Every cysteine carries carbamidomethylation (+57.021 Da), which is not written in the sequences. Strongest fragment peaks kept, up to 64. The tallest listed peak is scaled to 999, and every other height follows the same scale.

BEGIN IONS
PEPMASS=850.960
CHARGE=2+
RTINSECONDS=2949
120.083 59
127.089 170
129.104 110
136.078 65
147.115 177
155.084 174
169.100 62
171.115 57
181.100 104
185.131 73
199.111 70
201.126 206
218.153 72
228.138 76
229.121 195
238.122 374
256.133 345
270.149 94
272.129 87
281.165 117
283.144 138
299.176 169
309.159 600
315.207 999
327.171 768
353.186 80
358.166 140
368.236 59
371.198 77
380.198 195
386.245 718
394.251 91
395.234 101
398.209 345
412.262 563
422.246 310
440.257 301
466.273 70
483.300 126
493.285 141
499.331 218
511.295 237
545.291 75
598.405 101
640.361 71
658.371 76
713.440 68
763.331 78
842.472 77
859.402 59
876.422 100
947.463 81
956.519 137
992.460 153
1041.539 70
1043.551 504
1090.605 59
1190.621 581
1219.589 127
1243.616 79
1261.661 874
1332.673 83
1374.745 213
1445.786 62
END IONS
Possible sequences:
1. GPTAIAFSNEDVIAPAK (99%)
Mods: none | Molecular formula: C76H121N19O25 | Intensity explained: 79% | Backbone bonds with an ion: 14 of 16 | Taxon: Carnobacterium divergens | Measured neutral mass: 1699.905 Da
Identified fragments: F immonium = 120.083; a(2) = 127.089; y(1)-H2O = 129.104; y(1) = 147.115; b(2) = 155.084; int AP = 169.100; int PT-CO = 171.115; int PT-H2O = 181.100; int AI = 185.131; int PT = 199.111; y(2)-NH3 = 201.126; y(2) = 218.153; a(3) = 228.138; b(3)-H2O = 238.122; b(3) = 256.133; int PTA = 270.149; a(4) = 299.176; b(4)-H2O = 309.159; y(3) = 315.207; b(4) = 327.171; y(4)-H2O = 368.236; y(4) = 386.245; a(5) = 412.262; b(5)-H2O = 422.246; b(5) = 440.257; a(6) = 483.300; b(6)-H2O = 493.285; y(5) = 499.331; b(6) = 511.295; y(6) = 598.405; b(7)-H2O = 640.361; b(7) = 658.371; y(8) = 842.472; y(9) = 956.519; y(10) = 1043.551; y(11) = 1190.621; y(12) = 1261.661; y(13) = 1374.745; y(14) = 1445.786

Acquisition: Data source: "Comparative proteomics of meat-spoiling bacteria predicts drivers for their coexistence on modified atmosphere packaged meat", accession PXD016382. Experimental condition: material: bacterial cells; medium: meat simulation medium; time: exponential growth phase. Digestion of the proteins employed trypsin. Data were collected with HCD fragmentation on Q Exactive HF-X.